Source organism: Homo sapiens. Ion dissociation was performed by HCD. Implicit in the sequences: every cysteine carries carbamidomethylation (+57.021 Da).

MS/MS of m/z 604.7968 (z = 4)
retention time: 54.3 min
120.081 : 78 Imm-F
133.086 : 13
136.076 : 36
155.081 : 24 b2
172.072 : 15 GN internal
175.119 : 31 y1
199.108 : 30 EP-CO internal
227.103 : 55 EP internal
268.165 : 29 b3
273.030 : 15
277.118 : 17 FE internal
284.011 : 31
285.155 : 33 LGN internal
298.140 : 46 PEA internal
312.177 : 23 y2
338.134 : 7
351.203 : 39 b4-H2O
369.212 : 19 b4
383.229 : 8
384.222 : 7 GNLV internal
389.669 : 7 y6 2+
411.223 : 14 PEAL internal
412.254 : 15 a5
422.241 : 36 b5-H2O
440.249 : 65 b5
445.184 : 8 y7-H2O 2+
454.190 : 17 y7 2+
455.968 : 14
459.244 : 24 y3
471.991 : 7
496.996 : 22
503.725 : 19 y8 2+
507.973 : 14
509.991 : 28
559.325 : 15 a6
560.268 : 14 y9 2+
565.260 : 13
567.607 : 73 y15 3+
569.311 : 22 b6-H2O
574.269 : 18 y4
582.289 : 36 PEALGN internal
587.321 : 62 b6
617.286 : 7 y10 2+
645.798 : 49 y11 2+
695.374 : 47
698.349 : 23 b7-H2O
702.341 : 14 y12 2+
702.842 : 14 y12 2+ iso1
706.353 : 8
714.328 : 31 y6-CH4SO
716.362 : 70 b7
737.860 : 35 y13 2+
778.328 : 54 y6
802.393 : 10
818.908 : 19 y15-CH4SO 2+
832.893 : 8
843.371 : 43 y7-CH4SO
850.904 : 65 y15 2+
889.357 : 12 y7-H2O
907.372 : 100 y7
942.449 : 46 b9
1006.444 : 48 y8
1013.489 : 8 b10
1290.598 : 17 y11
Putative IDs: {"PGLTAFEPEALGNLVEGM(+15.99)DFHR": "99%"}
Monoisotopic mass: 2415.1529 Da
Precursor mass error: +2.1 ppm
Bond coverage: 18 of 21
From protein: Calcium/calmodulin-dependent protein kinase type II subunit delta (CAMK2D, Q13557)
Measured neutral mass: 2415.158 Da